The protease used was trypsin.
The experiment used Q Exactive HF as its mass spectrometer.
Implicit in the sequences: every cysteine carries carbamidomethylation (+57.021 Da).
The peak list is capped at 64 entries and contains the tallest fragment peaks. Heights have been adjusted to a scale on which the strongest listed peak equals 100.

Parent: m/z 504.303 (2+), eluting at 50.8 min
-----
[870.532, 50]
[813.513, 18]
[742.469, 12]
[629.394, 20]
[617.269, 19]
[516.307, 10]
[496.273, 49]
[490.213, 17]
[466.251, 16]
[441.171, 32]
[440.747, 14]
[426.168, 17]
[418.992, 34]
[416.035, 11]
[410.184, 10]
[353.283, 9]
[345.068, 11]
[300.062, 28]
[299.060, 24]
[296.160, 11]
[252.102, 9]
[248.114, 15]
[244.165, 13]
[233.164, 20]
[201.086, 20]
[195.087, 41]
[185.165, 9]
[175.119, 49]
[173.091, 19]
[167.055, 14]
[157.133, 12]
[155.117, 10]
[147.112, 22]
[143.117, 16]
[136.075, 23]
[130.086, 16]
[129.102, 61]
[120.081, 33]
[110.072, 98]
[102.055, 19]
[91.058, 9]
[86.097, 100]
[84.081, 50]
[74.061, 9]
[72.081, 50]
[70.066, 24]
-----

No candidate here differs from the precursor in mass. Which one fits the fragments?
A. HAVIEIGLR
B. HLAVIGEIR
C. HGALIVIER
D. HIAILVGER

Candidate C, HGALIVIER. Per candidate, the matched b and y ions number 2 for A, 2 for B, 7 for C and 2 for D.

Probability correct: 99%
Assigned peaks: y1+ (175.119), y4+ (516.307), y5+ (629.394), y6+ (742.469), y7+ (813.513), y8+ (870.532), b2+ (195.087), b3-H2O+ (248.114), immonium V (72.081), immonium L/I (86.097), immonium E (102.055), immonium H (110.072)